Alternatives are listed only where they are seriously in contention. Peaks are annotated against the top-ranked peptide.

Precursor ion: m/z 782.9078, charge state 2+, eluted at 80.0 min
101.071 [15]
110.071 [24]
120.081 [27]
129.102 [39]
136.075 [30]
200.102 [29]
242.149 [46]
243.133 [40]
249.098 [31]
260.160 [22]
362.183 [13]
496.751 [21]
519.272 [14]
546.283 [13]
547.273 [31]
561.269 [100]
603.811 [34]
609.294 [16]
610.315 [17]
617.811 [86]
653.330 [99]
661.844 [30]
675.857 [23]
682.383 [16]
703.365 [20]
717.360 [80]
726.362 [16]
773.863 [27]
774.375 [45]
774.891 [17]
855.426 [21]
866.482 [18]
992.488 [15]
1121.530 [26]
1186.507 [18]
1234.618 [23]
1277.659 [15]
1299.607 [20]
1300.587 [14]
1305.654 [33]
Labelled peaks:
  260.16 y2
  866.48 y7
  675.86 y11^2
  855.43 b7
  992.49 b8
  496.75 b8^2
  1121.53 b9
  561.27 b9^2
  1234.62 b10
  617.81 b10^2
  1305.65 b11
  653.33 b11^2
  717.36 b12^2
  242.15 y2-18
  243.13 y2-17
  609.29 b10-17^2
  1277.66 a11
  200.10 internal-AQ
  101.07 imm Q
  110.07 imm H
Best match: VDNEQLRHELAQL, secure, 99%
Chemical formula: C66H109N21O23
Mass error: +0.3 ppm
Cleavages seen: 8 of 12
Protein: Huntingtin-interacting protein 1-related protein (HIP1R, O75146)
Neutral mass: 1563.801 Da

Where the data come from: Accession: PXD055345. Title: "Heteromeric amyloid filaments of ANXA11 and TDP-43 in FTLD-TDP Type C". Sample species: Homo sapiens. Experimental condition: material: prefrontal cortex, sarkosyl-insoluble filament extract; clinical group: FTLD-TDP type C; extract: sarkosyl-insoluble, chymotrypsin digest; fraction: 2. Enzymatic digestion was performed using chymotrypsin. The peptide ions were fragmented by HCD; the mass spectrometer was Q Exactive Plus.